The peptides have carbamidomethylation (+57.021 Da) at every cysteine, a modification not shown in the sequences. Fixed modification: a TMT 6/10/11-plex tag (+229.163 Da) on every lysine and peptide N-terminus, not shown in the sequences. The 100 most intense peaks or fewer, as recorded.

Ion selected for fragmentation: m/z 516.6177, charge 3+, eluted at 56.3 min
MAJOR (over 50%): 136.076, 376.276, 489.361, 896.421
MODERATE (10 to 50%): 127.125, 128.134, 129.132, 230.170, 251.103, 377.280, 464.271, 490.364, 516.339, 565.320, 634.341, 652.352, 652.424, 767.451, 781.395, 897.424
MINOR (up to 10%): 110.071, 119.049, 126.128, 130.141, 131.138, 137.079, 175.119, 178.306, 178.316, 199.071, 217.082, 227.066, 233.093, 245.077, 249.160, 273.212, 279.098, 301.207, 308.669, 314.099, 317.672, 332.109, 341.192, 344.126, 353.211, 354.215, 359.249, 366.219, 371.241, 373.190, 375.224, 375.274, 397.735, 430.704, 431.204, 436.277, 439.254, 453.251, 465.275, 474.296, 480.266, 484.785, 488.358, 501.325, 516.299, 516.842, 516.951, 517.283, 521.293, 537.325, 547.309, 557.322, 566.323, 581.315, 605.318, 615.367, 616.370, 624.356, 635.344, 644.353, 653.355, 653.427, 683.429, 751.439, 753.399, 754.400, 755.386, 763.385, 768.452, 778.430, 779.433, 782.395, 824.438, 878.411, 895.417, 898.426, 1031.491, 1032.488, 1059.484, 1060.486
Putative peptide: AYTSEDYLK 0.99
Elemental formula: C65[13C]8H112N12[15N]2O22 | Calculated monoisotopic mass: 1546.8285 Da | Error: +1.8 ppm | Bonds covered: 8 of 8 | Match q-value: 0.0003 | Residues whose order the peaks leave open: none
Peak annotations:
  376.276 y1
  489.361 y2
  652.424 y3
  767.451 y4
  301.207 b1
  464.271 b2
  565.320 b3
  652.352 b4
  781.395 b5
  896.421 b6
  1059.484 b7
  359.249 y1-NH3
  375.224 y4-H2O++
  547.309 b3-H2O
  634.341 b4-H2O
  763.385 b5-H2O
  878.411 b6-H2O
  273.212 a1
  436.277 a2
  537.325 a3
  624.356 a4
  753.399 a5
  1031.491 a7
  199.071 internal SE-H2O
  217.082 internal SE
  227.066 internal ED-H2O
  245.077 internal ED
  251.103 internal DY-CO
  279.098 internal DY
  314.099 internal SED-H2O
  332.109 internal SED
  136.076 immonium Y
  230.170 intact tag
  126.128 reporter
  127.125 reporter
  128.134 reporter
  129.132 reporter
  130.141 reporter
  131.138 reporter
  137.079 immonium Y iso1
  377.280 y1 iso1
  465.275 b2 iso1
  490.364 y2 iso1
  566.323 b3 iso1
  635.344 b4-H2O iso1
  653.355 b4 iso1
  653.427 y3 iso1
  754.400 a5 iso1
  768.452 y4 iso1
  782.395 b5 iso1
  897.424 b6 iso1
  898.426 b6 iso2
  1032.488 a7 iso1
  1060.486 b7 iso1

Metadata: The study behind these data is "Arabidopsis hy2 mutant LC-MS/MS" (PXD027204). Source species: Arabidopsis thaliana. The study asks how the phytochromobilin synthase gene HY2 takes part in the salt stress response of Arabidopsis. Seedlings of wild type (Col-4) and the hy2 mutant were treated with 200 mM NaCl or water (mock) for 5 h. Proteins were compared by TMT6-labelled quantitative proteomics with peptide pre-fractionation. Conditions of this sample: strain: Col-4; material: seedlings; genotype: wild type; medium: half-strength Murashige and Skoog, 1% sucrose, agar; fraction: 5. The peptides come from proteins digested with trypsin. Mass spectrometer: Orbitrap Fusion Lumos. Fragmentation method: HCD.